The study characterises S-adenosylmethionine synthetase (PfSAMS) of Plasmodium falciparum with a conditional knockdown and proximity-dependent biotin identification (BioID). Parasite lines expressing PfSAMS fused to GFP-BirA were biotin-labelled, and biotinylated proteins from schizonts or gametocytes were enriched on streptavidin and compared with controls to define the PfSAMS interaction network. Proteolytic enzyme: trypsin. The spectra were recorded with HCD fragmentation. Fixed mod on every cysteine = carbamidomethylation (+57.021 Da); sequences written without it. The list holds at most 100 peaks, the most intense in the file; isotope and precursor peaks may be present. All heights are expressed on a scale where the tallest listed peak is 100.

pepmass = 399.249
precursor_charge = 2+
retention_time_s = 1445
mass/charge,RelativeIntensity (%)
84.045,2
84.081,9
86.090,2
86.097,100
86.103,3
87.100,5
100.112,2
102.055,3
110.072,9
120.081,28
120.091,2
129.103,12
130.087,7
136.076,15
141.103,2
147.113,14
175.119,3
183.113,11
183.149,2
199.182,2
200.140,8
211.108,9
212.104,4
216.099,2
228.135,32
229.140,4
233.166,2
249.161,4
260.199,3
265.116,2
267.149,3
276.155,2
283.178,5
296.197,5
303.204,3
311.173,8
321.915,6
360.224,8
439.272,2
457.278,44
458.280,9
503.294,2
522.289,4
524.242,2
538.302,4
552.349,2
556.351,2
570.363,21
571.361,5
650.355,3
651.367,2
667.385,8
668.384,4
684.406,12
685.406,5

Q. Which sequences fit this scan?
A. LNLPGGVK
Posterior probability: 0.99

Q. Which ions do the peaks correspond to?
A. 147.11 y1 | 303.20 y3 | 360.22 y4 | 457.28 y5 | 570.36 y6 | 684.41 y7 | 228.14 b2 | 129.10 y1-H2O | 130.09 y1-NH3 | 667.39 y7-NH3 | 211.11 b2-NH3 | 200.14 a2 | 212.10 int(PGG) | 311.17 int(PGGV) | 84.08 imm(K-NH3) | 86.10 imm(L/I) | 87.10 imm(L/I) 13C | 229.14 b2 13C | 458.28 y5 13C | 571.36 y6 13C | 668.38 y7-NH3 13C | 685.41 y7 13C

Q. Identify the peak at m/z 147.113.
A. You are looking at y1 at m/z 147.113, which corresponds to the last residue (K), charge 1+.

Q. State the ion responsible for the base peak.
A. For m/z 86.097, the assignment is imm(L/I): the immonium ion of leucine or isoleucine.

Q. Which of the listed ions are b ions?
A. b2.

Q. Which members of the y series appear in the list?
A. y1, y3, y4, y5, y6 and y7.